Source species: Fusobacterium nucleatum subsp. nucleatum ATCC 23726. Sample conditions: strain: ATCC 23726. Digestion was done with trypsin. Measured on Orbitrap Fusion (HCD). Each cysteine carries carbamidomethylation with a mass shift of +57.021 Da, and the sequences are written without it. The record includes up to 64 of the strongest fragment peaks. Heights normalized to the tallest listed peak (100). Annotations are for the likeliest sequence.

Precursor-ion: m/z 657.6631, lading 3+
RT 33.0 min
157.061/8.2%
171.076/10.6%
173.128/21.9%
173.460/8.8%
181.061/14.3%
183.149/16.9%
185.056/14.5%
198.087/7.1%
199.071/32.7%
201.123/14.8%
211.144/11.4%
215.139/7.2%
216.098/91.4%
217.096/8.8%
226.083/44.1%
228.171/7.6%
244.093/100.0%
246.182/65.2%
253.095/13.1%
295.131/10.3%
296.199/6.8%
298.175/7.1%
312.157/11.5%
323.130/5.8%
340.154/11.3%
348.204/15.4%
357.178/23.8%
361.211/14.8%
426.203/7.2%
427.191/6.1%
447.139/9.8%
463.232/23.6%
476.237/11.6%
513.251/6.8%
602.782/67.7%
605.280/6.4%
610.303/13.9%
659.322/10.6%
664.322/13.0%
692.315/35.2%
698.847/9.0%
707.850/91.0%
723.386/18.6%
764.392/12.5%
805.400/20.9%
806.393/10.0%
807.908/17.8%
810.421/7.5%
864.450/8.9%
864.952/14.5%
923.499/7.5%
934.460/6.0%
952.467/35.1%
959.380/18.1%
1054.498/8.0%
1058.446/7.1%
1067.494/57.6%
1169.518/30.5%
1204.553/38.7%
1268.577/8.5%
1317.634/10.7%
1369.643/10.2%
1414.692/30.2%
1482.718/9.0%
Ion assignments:
246.182: y(2)
361.211: y(3)
476.237: y(4)
605.280: y(5)
692.315: y(6)
805.400: y(7)
952.467: y(8)
1067.494: y(9)
1204.553: y(10)
602.782: y(10)^2+
1317.634: y(11)
659.322: y(11)^2+
1414.692: y(12)
707.850: y(12)^2+
764.392: y(13)^2+
807.908: y(14)^2+
864.450: y(15)^2+
244.093: b(2)
357.178: b(3)
228.171: y(2)-18
934.460: y(8)-18
698.847: y(12)-18^2+
226.083: b(2)-18
340.154: b(3)-17
426.203: b(4)-18
216.098: a(2)
173.128: int. IS-28
183.149: int. LP-28
201.123: int. IS
211.144: int. LP
253.095: int. HD
348.204: int. PLH
447.139: int. SEDD
463.232: int. PLHD
513.251: int. LHDF
610.303: int. PLHDF
723.386: int. PLHDFL
864.952: y(15)^2+ iso1
Possible identities:
* NEISLPLHDFLSEDDVK (99%)
Calculated monoisotopic mass: 1969.9633 Da | Matched intensity: 78% | Bonds covered: 14 of 16 | Measured neutral mass: 1969.967 Da